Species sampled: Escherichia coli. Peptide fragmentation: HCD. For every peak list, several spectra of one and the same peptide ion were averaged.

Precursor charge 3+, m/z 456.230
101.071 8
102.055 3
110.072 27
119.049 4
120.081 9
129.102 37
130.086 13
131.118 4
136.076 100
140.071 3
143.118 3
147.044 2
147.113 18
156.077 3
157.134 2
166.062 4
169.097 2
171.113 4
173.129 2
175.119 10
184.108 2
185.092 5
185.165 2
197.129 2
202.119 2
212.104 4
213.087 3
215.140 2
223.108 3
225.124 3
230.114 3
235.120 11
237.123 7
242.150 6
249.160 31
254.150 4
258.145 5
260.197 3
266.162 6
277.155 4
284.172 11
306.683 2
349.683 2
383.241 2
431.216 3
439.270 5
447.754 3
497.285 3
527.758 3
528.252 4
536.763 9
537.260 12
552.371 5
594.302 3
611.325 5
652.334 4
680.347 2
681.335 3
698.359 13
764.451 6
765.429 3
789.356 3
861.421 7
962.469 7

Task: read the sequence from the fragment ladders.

The precursor's neutral mass is 1365.668 Da, given m/z 456.230 and charge 3+.

y series, C-terminal residue first, counted from water plus a proton (19.018):
y1 147.113: +128.095 = K
y2 284.172: +137.059 = H
y3 383.241: +99.069 = V
y4 497.285: +114.044 = N
y5 611.325: +114.040 = N
y6 698.359: +87.034 = S
y7 861.421: +163.062 = Y
y8 962.469: +101.048 = T
From the last y ion up to MH+: 404.21 = residues not identified by this step

These singly charged ions give only part of the sequence: <gap 404.21>TYSNNVHK.

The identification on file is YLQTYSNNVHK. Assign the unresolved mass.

Gap 404.21 -> YLQ (404.206)
Calculated mass 1365.668 Da; observed 1365.668 Da.

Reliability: confident
Assignments:
101.071  Q immonium
110.072  H immonium
129.102  y1-H2O
130.086  y1-NH3
136.076  Y immonium
147.113  y1
202.119  QT-CO internal
212.104  QT-H2O internal
230.114  QT internal
242.150  LQ internal
249.160  a2
266.162  y2-H2O
277.155  b2
284.172  y2
349.683  y6++
383.241  y3
431.216  y7++
497.285  y4
536.763  y9-H2O++
537.260  y9-NH3++
594.302  y5-NH3
611.325  y5
680.347  y6-H2O
681.335  y6-NH3
698.359  y6
861.421  y7
962.469  y8